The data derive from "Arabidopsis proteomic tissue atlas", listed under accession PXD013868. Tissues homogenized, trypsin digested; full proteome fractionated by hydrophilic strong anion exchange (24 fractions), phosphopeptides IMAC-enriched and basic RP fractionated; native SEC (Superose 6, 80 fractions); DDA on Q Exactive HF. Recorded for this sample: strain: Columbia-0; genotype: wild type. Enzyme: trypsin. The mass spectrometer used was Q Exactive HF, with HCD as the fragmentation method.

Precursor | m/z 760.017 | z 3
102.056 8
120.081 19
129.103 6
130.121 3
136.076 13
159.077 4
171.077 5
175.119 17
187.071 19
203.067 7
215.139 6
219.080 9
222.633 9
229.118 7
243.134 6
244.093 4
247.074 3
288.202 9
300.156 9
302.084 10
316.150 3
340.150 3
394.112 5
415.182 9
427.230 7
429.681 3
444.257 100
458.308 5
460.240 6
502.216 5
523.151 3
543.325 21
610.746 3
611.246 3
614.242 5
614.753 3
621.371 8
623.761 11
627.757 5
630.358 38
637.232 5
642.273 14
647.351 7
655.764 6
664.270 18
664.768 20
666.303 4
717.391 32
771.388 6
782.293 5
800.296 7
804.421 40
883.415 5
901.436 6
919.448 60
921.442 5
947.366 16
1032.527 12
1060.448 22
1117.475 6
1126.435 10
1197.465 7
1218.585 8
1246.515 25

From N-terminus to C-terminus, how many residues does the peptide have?
20 residues.

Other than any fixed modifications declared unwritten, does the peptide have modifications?
Yes, it carries oxidation on M3.

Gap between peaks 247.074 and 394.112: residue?
A residue mass of 147.035, that of methionine (M) with oxidation, matches the observed gap of 147.038.

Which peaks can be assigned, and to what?
175.119 → y1
444.257 → y4
222.633 → y4++
543.325 → y5
630.358 → y6
717.391 → y7
804.421 → y8
919.448 → y9
1032.527 → y10
1218.585 → y12
247.074 → b2
394.112 → b3
637.232 → b5
800.296 → b6
947.366 → b7
1060.448 → b8
1117.475 → b9
1246.515 → b10
623.761 → b10++
427.230 → y4-NH3
901.436 → y9-H2O
782.293 → b6-H2O
614.753 → b10-H2O++
219.080 → a2
159.077 → int GE-CO
187.071 → int GE
203.067 → int DS
215.139 → int EI-CO
229.118 → int ID
243.134 → int EI
300.156 → int IGE
316.150 → int IDS
415.182 → int GEID
102.056 → imm(E)
120.081 → imm(F)
136.076 → imm(Y)

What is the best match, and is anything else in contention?
DMM[Oxidation]DKYFIGEIDSSSVPATR
Conf.: 95%
Other candidates: DM[Oxidation]MDKYFIGEIDSSSVPATR, 5%
The peaks do not settle the modification site.

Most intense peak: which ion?
m/z: 444.257 | Ion: y4 | Description: the last 4 residues (PATR), charge 1+

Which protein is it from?
Cytochrome b5 isoform E (CYTB5-E, Q42342), residues 70 to 89.